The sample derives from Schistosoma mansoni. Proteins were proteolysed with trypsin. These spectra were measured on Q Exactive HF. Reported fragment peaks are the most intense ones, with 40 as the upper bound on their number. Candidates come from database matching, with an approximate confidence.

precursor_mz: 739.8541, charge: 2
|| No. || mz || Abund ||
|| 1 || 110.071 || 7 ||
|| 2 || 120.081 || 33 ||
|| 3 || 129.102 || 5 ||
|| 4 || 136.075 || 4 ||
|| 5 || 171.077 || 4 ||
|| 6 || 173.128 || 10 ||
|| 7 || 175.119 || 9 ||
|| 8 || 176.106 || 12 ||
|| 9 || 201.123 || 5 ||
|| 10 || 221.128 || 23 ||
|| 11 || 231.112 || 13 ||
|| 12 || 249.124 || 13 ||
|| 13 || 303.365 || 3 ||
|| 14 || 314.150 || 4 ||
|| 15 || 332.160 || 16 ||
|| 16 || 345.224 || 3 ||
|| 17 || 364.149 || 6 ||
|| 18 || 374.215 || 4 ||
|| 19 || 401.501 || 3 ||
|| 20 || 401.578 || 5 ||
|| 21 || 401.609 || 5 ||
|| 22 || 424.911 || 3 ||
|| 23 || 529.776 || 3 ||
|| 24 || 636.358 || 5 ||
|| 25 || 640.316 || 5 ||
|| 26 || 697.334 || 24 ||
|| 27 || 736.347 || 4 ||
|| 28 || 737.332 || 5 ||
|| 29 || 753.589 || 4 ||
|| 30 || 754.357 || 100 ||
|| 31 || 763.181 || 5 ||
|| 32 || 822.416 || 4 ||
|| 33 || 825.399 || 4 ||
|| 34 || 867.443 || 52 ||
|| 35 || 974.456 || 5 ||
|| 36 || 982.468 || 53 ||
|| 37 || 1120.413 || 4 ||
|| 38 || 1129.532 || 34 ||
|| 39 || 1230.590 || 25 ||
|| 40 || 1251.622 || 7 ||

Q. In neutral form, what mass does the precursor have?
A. In daltons, 1477.694, from (m/z − 1.00728) × 2.

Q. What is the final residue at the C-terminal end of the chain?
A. It is arginine (R).

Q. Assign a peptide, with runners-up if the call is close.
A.
1) FTTFDLGGHEQAR - very high, 99%

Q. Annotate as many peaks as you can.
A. 175.119 = y(1), 374.215 = y(3), 640.316 = y(5), 697.334 = y(6), 754.357 = y(7), 867.443 = y(8), 982.468 = y(9), 1129.532 = y(10), 1230.590 = y(11), 249.124 = b(2), 736.347 = y(7)-H2O, 737.332 = y(7)-NH3, 231.112 = b(2)-H2O, 332.160 = b(3)-H2O, 221.128 = a(2), 364.149 = internal TFD, 110.071 = imm H, 120.081 = imm F

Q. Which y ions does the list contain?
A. y1, y3, y5, y6, y7, y8, y9, y10 and y11.

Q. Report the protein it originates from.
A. small monomeric GTPase (G4V709), residues 71 to 83.